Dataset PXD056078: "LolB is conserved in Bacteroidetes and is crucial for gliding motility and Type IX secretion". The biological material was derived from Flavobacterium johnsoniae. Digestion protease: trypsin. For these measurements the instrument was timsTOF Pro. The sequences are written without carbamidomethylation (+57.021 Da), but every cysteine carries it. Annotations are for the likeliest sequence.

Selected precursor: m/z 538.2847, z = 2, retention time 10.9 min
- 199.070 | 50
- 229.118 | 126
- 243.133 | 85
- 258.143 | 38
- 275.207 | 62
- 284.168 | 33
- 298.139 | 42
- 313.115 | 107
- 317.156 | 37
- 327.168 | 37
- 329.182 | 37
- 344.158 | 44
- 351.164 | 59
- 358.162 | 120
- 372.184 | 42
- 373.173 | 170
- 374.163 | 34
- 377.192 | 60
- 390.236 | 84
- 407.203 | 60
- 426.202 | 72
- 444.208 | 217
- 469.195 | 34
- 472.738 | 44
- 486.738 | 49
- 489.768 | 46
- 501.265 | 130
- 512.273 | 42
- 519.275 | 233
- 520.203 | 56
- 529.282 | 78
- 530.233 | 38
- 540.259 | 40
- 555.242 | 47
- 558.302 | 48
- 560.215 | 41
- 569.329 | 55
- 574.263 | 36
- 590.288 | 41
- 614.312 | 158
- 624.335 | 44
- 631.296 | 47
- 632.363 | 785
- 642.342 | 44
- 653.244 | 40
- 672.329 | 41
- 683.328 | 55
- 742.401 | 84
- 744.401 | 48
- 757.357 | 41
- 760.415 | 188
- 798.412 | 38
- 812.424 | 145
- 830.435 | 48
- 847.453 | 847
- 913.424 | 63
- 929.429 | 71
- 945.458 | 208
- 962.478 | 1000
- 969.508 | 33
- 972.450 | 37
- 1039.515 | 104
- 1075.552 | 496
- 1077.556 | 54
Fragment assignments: {"y2 +KK": 275.207, "y3 +D": 390.236, "y4 +E": 519.275, "y5 +I": 632.363, "y6 +Q": 760.415, "y7 +S": 847.453, "y8 +D": 962.478, "b2 +LD": 229.118, "b4 +SQ": 444.208, "y4-H2O": 501.265, "y6-H2O": 742.401, "y7-NH3": 830.435, "y8-NH3": 945.458, "y8-H2O^2+": 472.738, "b3-H2O": 298.139, "b4-H2O": 426.202, "b5-NH3": 540.259, "p-H2O^2+": 529.282, "int IE": 243.133, "int SQI": 329.182, "int IED": 358.162, "int EDK": 373.173}
Top candidate: LDSQIEDKK, 99%
Modifications: none
Chemical formula: C45H78N12O18
Monoisotopic mass: 1074.5557 Da
Intensity explained: 64%
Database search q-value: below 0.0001
Protein match: ATP-binding protein (Fjoh_3012, A5FFI7)
Organism: Flavobacterium johnsoniae
Precursor neutral mass: 1074.555 Da
Residues whose order the peaks leave open: none